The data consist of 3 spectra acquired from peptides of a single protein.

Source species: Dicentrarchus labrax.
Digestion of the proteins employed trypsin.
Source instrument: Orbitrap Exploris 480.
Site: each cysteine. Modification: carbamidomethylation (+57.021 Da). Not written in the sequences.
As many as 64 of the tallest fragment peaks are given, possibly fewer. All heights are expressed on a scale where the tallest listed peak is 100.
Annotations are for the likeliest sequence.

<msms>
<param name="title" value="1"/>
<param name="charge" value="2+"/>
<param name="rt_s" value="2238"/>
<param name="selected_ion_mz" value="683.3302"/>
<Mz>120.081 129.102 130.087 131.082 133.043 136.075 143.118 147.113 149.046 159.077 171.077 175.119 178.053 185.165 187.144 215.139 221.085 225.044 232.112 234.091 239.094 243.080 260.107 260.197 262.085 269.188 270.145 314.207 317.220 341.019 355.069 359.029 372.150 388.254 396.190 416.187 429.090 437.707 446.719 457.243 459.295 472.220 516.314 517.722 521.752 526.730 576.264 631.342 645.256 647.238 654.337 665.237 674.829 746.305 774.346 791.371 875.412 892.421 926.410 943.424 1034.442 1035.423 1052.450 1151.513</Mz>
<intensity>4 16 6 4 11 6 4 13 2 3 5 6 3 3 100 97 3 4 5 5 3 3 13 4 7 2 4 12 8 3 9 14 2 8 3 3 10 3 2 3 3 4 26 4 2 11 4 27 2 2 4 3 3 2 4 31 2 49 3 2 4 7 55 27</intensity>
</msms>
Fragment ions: y1 147.113; y2 260.197; y3 317.220; y4 388.254; y5 459.295; y6 516.314; y7 631.342; y8 791.371; y8++ 396.190; y9 892.421; y9++ 446.719; y10 1052.450; y10++ 526.730; y11 1151.513; y11++ 576.264; b2 215.139; b3 314.207; y1-H2O 129.102; y1-NH3 130.087; y8-NH3 774.346; y9-H2O++ 437.707; y10-H2O 1034.442; y10-NH3 1035.423; y10-H2O++ 517.722; a2 187.144; internal VC-CO 232.112; internal CT-CO 234.091; internal VC 260.107; internal CT 262.085; immonium C(cam) 133.043
Potential peptides:
1. TLVCTCN(+0.98)GAAGIK (near certain)

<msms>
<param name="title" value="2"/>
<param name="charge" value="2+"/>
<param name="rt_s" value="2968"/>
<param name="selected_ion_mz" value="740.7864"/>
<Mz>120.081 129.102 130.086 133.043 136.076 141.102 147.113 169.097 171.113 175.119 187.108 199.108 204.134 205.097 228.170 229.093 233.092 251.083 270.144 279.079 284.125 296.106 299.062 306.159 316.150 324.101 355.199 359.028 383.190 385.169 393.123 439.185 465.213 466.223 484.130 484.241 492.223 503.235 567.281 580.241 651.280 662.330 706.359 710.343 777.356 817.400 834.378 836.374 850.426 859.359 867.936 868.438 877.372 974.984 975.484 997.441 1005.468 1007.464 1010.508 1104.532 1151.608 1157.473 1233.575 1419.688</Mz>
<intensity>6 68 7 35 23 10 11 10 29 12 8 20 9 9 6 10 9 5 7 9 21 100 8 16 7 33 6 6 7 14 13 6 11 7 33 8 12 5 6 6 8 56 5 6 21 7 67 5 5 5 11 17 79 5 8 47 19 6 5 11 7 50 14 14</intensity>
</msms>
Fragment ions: y1 175.119; y2 306.159; y4 492.223; y6 662.330; y7 777.356; y8 834.378; y9 997.441; y10 1157.473; b2 324.101; b3 484.130; a1 133.043; a2 296.106; internal GI 171.113; immonium Y 136.076
Potential peptides:
1. CYCYGN(+0.98)GIGEMR (near certain)

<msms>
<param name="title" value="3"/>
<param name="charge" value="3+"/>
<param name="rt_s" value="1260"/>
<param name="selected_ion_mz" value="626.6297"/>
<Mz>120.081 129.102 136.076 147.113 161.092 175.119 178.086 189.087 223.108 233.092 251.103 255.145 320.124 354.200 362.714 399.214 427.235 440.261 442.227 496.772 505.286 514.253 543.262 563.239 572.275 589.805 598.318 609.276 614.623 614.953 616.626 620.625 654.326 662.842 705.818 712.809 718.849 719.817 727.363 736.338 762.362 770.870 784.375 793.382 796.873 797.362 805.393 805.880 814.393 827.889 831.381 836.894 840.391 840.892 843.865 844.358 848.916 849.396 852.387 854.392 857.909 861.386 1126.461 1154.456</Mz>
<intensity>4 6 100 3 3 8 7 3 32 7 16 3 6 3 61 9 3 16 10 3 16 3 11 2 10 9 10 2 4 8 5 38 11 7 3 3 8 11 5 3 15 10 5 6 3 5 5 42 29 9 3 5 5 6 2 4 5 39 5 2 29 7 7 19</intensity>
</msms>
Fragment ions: y1 175.119; y4 440.261; y6++ 362.714; y7++ 427.235; y8++ 505.286; y10++ 598.318; y11++ 662.842; y12++ 727.363; y13++ 770.870; y13+++ 514.253; y14++ 814.393; y14+++ 543.262; y15++ 857.909; y15+++ 572.275; b2 251.103; b10 1154.456; b12++ 719.817; b15++ 852.387; y2-NH3 255.145; y6-NH3++ 354.200; y8-NH3++ 496.772; y10-NH3++ 589.805; y11-NH3++ 654.326; y12-NH3++ 718.849; y13-NH3++ 762.362; y14-H2O++ 805.393; y14-NH3++ 805.880; y15-NH3++ 849.396; b2-H2O 233.092; b3-H2O 320.124; b15-NH3++ 843.865; a2 223.108; a10 1126.461; prec-H2O+++ 620.625; immonium Y 136.076
Potential peptides:
1. YSSSEEGEREQRPAPR (near certain)

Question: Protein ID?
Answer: Fibronectin (fn1b, A0A8C4NUH6).